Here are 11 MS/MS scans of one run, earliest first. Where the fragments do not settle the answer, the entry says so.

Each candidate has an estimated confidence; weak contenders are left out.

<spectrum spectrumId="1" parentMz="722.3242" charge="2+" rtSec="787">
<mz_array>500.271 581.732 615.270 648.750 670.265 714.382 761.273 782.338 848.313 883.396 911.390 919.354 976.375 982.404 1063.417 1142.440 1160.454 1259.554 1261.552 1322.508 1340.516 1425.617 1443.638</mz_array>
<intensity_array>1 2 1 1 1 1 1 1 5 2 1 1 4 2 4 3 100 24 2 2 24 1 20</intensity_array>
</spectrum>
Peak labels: {"848.313": "y8", "919.354": "y9 +A", "976.375": "y10 +G", "1063.417": "y11 +S", "1160.454": "y12 +P", "1259.554": "y13 +V", "1142.440": "y12-H2O"}
ID: AIVPSGASTGSHEAC[+57.0215] (strong, 90%)

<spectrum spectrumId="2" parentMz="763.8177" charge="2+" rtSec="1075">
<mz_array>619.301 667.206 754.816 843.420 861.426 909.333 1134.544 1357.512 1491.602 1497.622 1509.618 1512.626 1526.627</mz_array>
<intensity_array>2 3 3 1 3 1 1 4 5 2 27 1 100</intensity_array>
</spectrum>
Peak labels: {"619.301": "y5", "861.426": "y7 +EL", "843.420": "y7-H2O", "754.816": "p-H2O++", "1526.627": "p"}
ID: AVAGADQELSVEER plus an iron(III) ion in place of three protons (+52.911 Da), site not determined (weak, 40%); something unlisted (weak, 60%)

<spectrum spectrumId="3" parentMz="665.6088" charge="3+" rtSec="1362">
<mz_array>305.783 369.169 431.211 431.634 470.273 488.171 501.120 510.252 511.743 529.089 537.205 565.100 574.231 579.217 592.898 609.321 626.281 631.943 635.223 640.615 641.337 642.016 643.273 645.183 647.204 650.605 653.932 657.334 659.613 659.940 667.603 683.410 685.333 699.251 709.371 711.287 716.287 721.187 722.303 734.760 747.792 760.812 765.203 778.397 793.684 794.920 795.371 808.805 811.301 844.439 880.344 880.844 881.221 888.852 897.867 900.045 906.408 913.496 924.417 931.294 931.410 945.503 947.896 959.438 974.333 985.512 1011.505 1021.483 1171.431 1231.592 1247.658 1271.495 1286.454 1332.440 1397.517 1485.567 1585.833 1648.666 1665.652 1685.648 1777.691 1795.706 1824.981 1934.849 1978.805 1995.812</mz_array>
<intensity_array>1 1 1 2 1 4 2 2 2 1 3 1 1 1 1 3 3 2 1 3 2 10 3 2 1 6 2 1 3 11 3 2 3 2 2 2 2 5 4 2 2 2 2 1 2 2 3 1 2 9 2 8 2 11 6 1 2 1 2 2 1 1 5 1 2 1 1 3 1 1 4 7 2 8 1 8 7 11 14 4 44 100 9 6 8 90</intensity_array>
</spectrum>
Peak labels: nothing assigned
ID: no peptide assigned

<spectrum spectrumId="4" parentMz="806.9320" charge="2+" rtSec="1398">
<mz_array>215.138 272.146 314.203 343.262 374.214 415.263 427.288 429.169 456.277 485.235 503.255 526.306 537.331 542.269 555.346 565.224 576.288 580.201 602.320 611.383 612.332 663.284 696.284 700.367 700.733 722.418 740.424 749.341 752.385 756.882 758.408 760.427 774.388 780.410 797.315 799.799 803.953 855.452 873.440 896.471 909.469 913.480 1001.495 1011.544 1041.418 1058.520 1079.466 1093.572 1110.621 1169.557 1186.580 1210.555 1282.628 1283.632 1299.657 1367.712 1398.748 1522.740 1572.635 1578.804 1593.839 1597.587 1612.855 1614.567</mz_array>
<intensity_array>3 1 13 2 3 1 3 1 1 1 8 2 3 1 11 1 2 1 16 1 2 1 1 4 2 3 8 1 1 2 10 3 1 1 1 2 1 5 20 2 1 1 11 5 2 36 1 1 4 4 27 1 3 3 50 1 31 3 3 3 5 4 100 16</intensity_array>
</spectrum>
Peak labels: {"374.214": "y3 +QAR", "503.255": "y4 +E", "602.320": "y5 +V", "758.408": "y7 +GV", "873.440": "y8 +D", "1001.495": "y9 +Q", "1058.520": "y10 +G", "1186.580": "y11 +Q", "1299.657": "y12 +L", "1398.748": "y13 +V", "215.138": "b2 +TI", "314.203": "b3 +V", "427.288": "b4 +L", "555.346": "b5 +Q", "740.424": "b7 +GQ", "855.452": "b8 +D", "1011.544": "b10 +GV", "1110.621": "b11 +V", "1367.712": "b13 +EQ", "1169.557": "y11-NH3", "1282.628": "y12-NH3", "537.331": "b5-H2O", "722.418": "b7-H2O", "1093.572": "b11-NH3", "1612.855": "p", "429.169": "internal QGQD", "1283.632": "y12-NH3 isotope"}
ID: TIVLQGQDGVVEQAR (very strong, 99%)

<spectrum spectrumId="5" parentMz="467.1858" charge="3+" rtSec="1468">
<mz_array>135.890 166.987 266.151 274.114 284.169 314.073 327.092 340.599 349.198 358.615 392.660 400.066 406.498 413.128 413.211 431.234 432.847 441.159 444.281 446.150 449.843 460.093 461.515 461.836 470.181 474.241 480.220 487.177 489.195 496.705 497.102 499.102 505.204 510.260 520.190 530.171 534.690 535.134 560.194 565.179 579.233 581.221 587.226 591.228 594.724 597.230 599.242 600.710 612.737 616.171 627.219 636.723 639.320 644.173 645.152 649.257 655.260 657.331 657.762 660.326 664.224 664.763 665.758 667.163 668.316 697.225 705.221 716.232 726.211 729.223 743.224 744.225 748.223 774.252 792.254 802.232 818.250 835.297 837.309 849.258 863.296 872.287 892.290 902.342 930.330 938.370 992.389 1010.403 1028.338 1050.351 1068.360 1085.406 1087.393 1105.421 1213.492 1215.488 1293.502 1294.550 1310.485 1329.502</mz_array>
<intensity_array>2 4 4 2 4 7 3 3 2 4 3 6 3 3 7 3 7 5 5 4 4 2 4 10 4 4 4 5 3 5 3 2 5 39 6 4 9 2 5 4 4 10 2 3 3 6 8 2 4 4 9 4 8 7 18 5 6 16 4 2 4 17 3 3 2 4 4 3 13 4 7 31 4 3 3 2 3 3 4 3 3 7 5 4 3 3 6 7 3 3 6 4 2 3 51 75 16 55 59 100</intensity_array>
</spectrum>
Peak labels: {"284.169": "y2 +HK", "413.211": "y3 +E", "510.260": "y4 +P", "657.331": "y5 +F", "938.370": "y7 +E[+52.9115]V", "505.204": "y8++ +A", "1213.492": "y10 +GF", "664.763": "y11++ +D", "743.224": "b7", "627.219": "b11++", "639.320": "y5-H2O", "1310.485": "y11-H2O", "872.287": "b8-H2O", "461.515": "p-NH3+++"}
ID: ADGFAEVFPEHK with an iron(III) ion in place of three protons (+52.911 Da); the site is not settled (strong, 90%)

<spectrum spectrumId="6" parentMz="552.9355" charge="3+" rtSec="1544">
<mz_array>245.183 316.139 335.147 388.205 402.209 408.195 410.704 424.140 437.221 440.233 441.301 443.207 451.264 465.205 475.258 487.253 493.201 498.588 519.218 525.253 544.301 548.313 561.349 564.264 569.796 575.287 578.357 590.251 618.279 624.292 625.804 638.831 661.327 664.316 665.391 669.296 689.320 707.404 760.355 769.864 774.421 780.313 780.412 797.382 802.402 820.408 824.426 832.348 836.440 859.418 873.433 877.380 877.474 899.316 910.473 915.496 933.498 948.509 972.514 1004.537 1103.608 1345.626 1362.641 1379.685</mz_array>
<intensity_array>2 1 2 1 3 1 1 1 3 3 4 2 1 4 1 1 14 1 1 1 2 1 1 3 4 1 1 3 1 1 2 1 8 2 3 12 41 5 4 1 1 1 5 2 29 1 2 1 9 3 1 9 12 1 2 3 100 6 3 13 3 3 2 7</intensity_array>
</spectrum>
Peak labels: {"443.207": "y4", "669.296": "y6 +PE", "335.147": "y6++", "797.382": "y7 +K", "910.473": "y8 +I", "569.796": "y10++ +VE", "519.218": "b4", "618.279": "b5 +V", "1345.626": "b11", "664.316": "b11-H2O++"}
ID: EFNQVEIKPEMVGH (strong, 85%); something unlisted (very weak, 15%)

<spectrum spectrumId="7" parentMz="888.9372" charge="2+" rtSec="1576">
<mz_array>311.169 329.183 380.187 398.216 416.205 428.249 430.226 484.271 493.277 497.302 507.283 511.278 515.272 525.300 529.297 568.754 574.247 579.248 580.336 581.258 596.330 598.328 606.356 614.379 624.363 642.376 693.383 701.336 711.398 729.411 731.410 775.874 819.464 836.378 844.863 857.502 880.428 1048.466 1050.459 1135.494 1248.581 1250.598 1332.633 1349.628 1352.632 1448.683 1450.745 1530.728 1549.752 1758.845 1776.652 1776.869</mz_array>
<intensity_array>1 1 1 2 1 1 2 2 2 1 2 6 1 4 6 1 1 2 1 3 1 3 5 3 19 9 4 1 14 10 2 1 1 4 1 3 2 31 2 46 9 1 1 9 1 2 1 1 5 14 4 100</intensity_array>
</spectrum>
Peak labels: {"579.248": "y6", "836.378": "y9 +GSL", "1048.466": "y11 +PD", "1135.494": "y12 +S", "1248.581": "y13 +I", "1349.628": "y14 +T", "1448.683": "y15 +V", "1549.752": "y16 +T", "329.183": "b3 +INT", "428.249": "b4 +V", "529.297": "b5 +T", "642.376": "b6 +I", "729.411": "b7 +S", "311.169": "b3-H2O", "511.278": "b5-H2O", "624.363": "b6-H2O", "711.398": "b7-H2O", "614.379": "a6", "880.428": "p-NH3++", "1776.869": "p"}
ID: INTVTISPDGSLC[+57.0215]ASGGK (strong, 90%)

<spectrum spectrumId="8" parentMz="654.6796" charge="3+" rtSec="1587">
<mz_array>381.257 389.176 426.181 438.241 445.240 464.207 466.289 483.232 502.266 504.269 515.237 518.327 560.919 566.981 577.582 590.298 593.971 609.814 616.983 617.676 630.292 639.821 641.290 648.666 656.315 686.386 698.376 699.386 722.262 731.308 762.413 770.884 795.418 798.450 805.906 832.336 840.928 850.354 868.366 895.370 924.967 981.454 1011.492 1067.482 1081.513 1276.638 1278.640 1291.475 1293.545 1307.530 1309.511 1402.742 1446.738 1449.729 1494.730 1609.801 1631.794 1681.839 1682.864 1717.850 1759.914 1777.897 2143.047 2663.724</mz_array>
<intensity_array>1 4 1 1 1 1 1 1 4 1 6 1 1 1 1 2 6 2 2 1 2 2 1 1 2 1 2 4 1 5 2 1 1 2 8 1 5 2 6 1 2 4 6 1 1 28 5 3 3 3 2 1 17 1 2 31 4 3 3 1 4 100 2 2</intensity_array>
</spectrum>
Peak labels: {"515.237": "y4", "731.308": "y6 +TD", "868.366": "y7 +H", "981.454": "y8 +L", "590.298": "y10++ +VV", "1276.638": "y11 +P", "1446.738": "y13 +GI", "1609.801": "y14 +Y", "840.928": "y15++ +A", "1777.897": "y16 +P", "924.967": "y17++ +A", "616.983": "y17+++", "686.386": "b7", "850.354": "y7-H2O", "426.181": "y7-NH3++", "648.666": "p-H2O+++", "502.266": "internal PAYGI"}
ID: IAPAYGIPVVLHTDHC[+57.0215]AK (very strong, 99%)

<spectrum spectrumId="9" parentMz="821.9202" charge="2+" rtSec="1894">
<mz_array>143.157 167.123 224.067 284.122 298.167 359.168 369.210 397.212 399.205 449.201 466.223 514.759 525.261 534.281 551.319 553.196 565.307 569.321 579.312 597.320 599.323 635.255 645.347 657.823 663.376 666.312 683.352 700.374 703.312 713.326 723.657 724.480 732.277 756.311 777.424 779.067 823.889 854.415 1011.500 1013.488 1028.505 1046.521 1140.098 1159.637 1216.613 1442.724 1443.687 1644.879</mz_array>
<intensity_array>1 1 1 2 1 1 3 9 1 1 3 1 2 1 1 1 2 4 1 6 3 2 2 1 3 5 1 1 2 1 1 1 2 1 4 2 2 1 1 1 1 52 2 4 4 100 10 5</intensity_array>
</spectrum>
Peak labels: {"663.376": "y6", "777.424": "y7 +N", "1046.521": "y10 +PGD", "1216.613": "y12 +GL", "1442.724": "y14 +PE", "597.320": "b6", "1028.505": "y10-H2O", "514.759": "y10-H2O++", "466.223": "b5-H2O", "579.312": "b6-H2O", "284.122": "internal PEG"}
ID: SLPEGLPGDNVGFNVK (strong, 90%)

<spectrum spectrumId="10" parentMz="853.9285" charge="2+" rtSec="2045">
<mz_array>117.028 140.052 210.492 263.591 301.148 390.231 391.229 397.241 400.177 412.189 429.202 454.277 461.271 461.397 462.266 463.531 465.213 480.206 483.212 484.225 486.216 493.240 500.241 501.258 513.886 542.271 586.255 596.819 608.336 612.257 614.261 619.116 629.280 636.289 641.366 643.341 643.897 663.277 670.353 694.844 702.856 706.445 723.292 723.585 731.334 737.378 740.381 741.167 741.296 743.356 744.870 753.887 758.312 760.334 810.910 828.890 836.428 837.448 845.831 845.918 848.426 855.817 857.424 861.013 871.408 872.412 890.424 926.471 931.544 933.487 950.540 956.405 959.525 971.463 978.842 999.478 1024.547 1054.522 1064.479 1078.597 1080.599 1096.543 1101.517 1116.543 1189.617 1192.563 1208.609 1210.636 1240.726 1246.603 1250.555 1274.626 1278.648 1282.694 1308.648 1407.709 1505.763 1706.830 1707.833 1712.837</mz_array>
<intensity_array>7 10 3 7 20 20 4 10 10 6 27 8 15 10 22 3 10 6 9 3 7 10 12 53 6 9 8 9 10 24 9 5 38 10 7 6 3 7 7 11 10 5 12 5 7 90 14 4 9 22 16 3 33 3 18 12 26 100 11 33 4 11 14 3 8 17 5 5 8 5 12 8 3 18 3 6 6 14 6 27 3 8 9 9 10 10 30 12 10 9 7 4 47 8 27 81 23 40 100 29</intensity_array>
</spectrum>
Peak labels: {"390.231": "y4", "461.271": "y5 +A", "608.336": "y6 +F", "737.378": "y7 +E", "1278.648": "y12", "1505.763": "y14 +VQ", "301.148": "b3 +SNV", "429.202": "b4 +Q", "500.241": "b5 +A", "629.280": "b6 +E", "871.408": "b8 +EL", "694.844": "y13-H2O++", "744.870": "y14-NH3++", "483.212": "b5-NH3", "612.257": "b6-NH3", "741.296": "b7-NH3"}
ID: SNVQAEELVEFASGVK (very strong, 99%)

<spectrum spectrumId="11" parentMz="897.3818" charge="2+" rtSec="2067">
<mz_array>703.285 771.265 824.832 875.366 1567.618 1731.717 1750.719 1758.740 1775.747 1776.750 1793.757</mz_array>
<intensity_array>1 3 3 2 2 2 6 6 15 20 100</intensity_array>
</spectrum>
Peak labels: nothing assigned
ID: unassigned

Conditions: Sample species: Periconia digitata. Mycelium ground in liquid nitrogen, sequential Tris/NaCl/urea/guanidine extraction, reduction, alkylation, trypsin digestion, C18 cleanup; nanoUHPLC timsTOF Pro PASEF DDA, Aurora C18 column, 57 min gradient. The sample: strain: Y3 (CNCM I-4278); material: mycelium. The enzyme used for digestion was trypsin. The instrument used was timsTOF Pro.